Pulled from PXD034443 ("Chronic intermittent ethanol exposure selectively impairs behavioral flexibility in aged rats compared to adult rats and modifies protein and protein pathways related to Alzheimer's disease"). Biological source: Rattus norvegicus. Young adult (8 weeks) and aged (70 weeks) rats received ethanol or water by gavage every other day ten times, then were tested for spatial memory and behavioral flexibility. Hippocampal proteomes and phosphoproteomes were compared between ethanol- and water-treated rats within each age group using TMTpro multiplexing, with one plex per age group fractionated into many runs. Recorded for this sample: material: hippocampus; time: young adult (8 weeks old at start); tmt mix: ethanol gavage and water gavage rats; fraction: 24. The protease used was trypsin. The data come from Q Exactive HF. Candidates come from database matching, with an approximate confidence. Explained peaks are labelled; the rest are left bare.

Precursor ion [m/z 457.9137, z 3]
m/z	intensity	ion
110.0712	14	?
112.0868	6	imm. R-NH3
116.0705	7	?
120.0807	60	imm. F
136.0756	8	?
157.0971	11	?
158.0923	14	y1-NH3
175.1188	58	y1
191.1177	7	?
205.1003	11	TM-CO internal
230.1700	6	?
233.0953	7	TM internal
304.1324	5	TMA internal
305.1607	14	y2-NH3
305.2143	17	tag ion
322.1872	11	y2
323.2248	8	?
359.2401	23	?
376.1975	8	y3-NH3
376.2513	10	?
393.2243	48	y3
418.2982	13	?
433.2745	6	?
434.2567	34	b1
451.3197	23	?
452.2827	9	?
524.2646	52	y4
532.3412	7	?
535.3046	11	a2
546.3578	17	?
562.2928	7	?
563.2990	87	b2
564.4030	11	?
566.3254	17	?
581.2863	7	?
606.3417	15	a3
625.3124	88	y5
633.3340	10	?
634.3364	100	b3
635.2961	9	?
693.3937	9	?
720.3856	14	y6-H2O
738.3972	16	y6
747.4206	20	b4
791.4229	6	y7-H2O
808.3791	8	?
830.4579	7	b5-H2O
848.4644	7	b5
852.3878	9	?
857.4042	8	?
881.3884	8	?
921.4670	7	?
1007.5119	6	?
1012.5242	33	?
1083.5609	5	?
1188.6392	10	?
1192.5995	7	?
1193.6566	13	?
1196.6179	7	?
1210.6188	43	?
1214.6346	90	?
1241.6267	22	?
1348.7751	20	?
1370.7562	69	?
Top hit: [+304.2071]-EEALTMAFR
Est. probability: 0.99
Next best: nothing close
Formula: C54[13C]7H99N13[15N]2O18S | Share of listed intensity explained: 54% | Order not fixed by the main ion series: none